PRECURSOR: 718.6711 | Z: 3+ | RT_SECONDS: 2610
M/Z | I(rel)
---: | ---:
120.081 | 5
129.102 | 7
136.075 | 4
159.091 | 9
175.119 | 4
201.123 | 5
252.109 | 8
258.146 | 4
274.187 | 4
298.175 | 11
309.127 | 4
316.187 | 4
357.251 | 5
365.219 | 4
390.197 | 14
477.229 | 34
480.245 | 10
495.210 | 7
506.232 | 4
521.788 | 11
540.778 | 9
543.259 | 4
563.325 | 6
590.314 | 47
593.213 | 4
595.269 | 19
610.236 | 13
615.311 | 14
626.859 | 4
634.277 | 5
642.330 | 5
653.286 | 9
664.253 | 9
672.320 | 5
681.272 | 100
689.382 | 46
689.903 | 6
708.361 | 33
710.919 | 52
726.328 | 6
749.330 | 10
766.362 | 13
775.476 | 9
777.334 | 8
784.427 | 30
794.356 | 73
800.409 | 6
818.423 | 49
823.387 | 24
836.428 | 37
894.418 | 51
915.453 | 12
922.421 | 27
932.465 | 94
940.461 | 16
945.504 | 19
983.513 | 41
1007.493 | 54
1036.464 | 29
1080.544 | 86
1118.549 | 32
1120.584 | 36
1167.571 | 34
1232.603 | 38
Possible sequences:
- NHGWDAIQNWNEVLSGGEK [0.99]
Molecular formula: C94H136N28O31
Calculated monoisotopic mass: 2152.9926 Da
Explained intensity: 51%
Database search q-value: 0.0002
Protein match: ABC transporter domain-containing protein (PPAR00522_LOCUS1619, A0A7S0UKE2)
Location: 619-637
Precursor neutral mass: 2152.991 Da
Residues whose order the peaks leave open: N1-H2, G16-K19
Peak assignments:
b6: 681.272
y9: 932.465
b7: 794.356
a8: 894.418
y8: 818.423
y6: 590.314
y7: 689.382
y5: 477.229
y10: 1118.549
b9: 1036.464
b8: 922.421
y4: 390.197
b5: 610.236
a7: 766.362
b6-NH3: 664.253
immonium W: 159.091
b7-NH3: 777.334
b2: 252.109
b4: 495.210
y1-H2O: 129.102
y8-H2O: 800.409
y12-NH3^2+: 672.320
int LS: 201.123
b5-NH3: 593.213
y2-H2O: 258.146
b3: 309.127

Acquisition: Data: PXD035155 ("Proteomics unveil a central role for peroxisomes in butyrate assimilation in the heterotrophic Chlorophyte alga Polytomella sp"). organism=Polytomella sp. SAG 198.80. The sample: strain: SAG 198.80; material: cells; medium: HBP medium with butyrate (1 gC/L); time: exponential growth phase. The digest was prepared with trypsin. Analysis was carried out on Q Exactive HF.